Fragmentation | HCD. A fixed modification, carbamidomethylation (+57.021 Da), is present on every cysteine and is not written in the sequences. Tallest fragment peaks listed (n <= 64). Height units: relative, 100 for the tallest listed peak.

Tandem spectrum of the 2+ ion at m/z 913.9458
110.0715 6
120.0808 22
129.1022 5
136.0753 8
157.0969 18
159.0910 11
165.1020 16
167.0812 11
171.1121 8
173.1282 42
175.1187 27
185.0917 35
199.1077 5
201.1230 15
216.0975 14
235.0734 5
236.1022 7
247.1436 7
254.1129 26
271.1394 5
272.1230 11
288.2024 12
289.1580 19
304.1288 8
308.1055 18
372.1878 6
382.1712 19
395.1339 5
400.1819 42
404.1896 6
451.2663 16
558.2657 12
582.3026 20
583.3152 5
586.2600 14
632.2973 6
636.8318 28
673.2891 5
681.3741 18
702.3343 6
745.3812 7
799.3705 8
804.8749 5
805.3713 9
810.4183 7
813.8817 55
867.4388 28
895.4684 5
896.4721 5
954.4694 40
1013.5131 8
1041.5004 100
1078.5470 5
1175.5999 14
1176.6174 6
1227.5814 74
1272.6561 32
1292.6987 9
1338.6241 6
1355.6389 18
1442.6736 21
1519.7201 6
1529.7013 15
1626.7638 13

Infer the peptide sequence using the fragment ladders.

The precursor sits at m/z 913.9458 with charge 2+, so the neutral mass is 1825.877 Da.

From a start of water plus a proton (19.018), the y ions read from the C-terminal end:
y1 175.1187: +156.1009 = R
y2 288.2024: +113.0837 = L/I
y3 451.2663: +163.0639 = Y
y4 582.3026: +131.0363 = M
y5 681.3741: +99.0715 = V
y6 810.4183: +129.0442 = E
y7 867.4388: +57.0205 = G
y8 954.4694: +87.0306 = S
y9 1041.5004: +87.0310 = S
y10 1227.5814: +186.0810 = W
y11 1355.6389: +128.0575 = Q
y12 1442.6736: +87.0347 = S
y13 1529.7013: +87.0277 = S
y14 1626.7638: +97.0625 = P
Step from the last y ion to MH+: 200.12 = a gap that may be L/I + S, or T + V (this step gives no order)

Sequence with mass gaps: <gap 200.12>PSSQWSSGEVMYLR. L = Leu or Ile.

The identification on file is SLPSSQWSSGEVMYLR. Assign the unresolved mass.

The gap of 200.12 is SL, calculated 200.116.
Calculated mass 1825.867 Da; observed 1825.877 Da.

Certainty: confident
What each peak is:
175.1187: y1
288.2024: y2
451.2663: y3
582.3026: y4
681.3741: y5
810.4183: y6
867.4388: y7
954.4694: y8
1041.5004: y9
1227.5814: y10
1355.6389: y11
1442.6736: y12
1529.7013: y13
1626.7638: y14
813.8817: y14^2
201.1230: b2
1338.6241: y11-17
804.8749: y14-18^2
805.3713: y14-17^2
173.1282: a2
157.0969: int(PS-28)
167.0812: int(PS-18)
185.0917: int(PS)
216.0975: int(SQ)
254.1129: int(PSS-18)
272.1230: int(PSS)
400.1819: int(PSSQ)
586.2600: int(PSSQW)
673.2891: int(PSSQWS)
136.0753: immonium Y
159.0910: immonium W
Probable second peptide in the scan: FCSCPPGYILLDDNR (2+, m/z 913.91): b2 308.1055, y3 404.1896, y5 632.2973, y6 745.3812, y9 1078.5470, y10 1175.5999, y11 1272.6561, y13 1519.7201